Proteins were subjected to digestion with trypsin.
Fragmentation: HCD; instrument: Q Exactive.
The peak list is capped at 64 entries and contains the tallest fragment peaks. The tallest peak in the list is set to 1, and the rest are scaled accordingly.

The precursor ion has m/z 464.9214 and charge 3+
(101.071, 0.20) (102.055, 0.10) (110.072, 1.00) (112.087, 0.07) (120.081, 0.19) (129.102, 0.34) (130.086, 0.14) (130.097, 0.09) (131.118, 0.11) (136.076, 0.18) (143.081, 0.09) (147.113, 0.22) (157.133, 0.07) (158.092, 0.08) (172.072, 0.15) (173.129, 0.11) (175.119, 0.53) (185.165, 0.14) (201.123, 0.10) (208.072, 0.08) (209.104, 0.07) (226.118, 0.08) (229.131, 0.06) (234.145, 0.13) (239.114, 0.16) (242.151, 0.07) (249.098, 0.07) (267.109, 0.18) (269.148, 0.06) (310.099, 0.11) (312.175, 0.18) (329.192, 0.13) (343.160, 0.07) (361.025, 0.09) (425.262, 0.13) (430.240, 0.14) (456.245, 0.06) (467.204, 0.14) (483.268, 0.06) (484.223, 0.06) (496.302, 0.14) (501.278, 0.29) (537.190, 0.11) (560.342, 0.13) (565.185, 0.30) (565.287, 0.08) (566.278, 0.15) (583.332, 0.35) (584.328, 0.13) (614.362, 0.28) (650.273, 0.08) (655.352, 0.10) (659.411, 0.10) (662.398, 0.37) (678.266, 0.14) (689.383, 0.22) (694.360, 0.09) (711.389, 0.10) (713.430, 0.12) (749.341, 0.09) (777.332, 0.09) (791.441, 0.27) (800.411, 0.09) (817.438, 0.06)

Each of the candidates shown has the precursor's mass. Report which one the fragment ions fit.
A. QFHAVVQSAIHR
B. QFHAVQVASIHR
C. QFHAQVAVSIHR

Chosen: A (QFHAVVQSAIHR). How many b and y ions does each candidate match? 7 for A, 5 for B and 4 for C.

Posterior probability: 99%
Peak identities: {"175.119": "y1", "312.175": "y2", "425.262": "y3", "496.302": "y4", "583.332": "y5", "711.389": "y6", "484.223": "b4", "158.092": "y1-NH3", "694.360": "y6-NH3", "467.204": "b4-NH3", "565.287": "b5-H2O", "566.278": "b5-NH3", "101.071": "a1", "110.072": "H immonium", "112.087": "R-NH3 immonium", "120.081": "F immonium"}